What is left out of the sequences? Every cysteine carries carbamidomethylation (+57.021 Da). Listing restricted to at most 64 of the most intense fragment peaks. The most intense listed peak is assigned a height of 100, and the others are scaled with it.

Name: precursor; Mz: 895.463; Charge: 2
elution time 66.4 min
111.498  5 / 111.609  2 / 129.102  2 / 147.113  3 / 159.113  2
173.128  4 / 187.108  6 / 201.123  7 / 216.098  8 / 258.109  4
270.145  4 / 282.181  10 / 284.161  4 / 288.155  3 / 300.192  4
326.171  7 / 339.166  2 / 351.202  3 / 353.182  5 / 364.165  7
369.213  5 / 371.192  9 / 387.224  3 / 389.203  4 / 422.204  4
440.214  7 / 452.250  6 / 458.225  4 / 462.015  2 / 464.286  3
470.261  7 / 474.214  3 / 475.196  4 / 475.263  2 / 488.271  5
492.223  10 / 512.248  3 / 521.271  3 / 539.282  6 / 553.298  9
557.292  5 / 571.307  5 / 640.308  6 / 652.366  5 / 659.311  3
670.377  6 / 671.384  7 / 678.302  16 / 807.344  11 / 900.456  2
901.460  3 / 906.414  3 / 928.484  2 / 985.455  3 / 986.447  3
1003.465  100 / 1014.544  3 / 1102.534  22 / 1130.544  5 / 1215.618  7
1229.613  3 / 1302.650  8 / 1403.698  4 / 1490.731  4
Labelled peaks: y1-H2O = 129.10, y1 = 147.11, a2 = 159.11, internal-SI-CO = 173.13, b2 = 187.11, internal-SI = 201.12, internal-SIS-H2O = 270.15, b3-H2O = 282.18, internal-SIS = 288.16, b3 = 300.19, internal-PVE = 326.17, y3 = 364.17, b4-H2O = 369.21, b4 = 387.22, internal-SIST = 389.20, b5-H2O = 470.26, y4-H2O = 474.21, y4-NH3 = 475.20, b5 = 488.27, y4 = 492.22, internal-PVEW = 512.25, b6-H2O = 557.29, internal-PVEWQ = 640.31, b7-H2O = 670.38, y5 = 678.30, y6 = 807.34, y7 = 906.41, y8-H2O = 985.46, y8-NH3 = 986.45, y8 = 1003.47, y9 = 1102.53, y10 = 1215.62, y11 = 1302.65, y12 = 1403.70, y13 = 1490.73
Matches:
1. VSISTSLVPVEWQGCK (prob. 99%)
PTMs: only the fixed ones | Theoretical neutral mass: 1788.9080 Da | Backbone bonds with an ion: 13 of 15 | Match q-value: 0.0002 | Neutral mass: 1788.911 Da | Residues whose order the peaks leave open: V1-S2, G14-C15

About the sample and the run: Peptides were generated by digestion with trypsin. The measurements used Orbitrap Exploris 480 as the mass spectrometer and HCD for fragmentation.